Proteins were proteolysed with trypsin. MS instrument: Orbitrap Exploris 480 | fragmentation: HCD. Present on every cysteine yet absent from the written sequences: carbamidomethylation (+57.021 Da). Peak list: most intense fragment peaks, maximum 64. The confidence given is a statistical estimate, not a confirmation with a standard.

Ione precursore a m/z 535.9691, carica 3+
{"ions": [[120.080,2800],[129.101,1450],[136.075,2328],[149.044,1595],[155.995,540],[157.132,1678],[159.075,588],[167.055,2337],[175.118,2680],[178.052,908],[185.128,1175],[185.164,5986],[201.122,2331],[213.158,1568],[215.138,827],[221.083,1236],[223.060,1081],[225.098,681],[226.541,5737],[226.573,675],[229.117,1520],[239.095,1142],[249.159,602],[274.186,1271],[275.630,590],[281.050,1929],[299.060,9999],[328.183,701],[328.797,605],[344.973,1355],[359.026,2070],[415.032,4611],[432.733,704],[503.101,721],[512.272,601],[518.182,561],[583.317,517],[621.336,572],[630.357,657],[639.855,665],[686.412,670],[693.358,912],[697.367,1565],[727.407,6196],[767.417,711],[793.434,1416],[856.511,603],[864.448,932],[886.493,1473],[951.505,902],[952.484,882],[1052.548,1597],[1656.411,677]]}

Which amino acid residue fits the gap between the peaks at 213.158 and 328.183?
Peak-to-peak difference 115.025; matches aspartate (D), residue mass 115.027.

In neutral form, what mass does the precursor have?
Subtract 1.00728 from the m/z and multiply the result by 3: 1604.885 Da.

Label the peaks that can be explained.
175.118 [y1], 274.186 [y2], 630.357 [y6], 727.407 [y7], 864.448 [y8], 432.733 [y8²⁺], 951.505 [y9], 1052.548 [y10], 583.317 [y11²⁺], 639.855 [y12²⁺], 697.367 [y13²⁺], 213.158 [b2], 328.183 [b3], 185.164 [a2]

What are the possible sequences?
VIDLLTSHPGLGEVR - secure, 99%

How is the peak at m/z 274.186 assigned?
At m/z 274.186: y2, corresponding to the last 2 residues (VR), charge 1+.

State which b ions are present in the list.
b2 and b3.

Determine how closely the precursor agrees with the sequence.
The theoretical m/z is 535.9701, which gives an error of -1.9 ppm.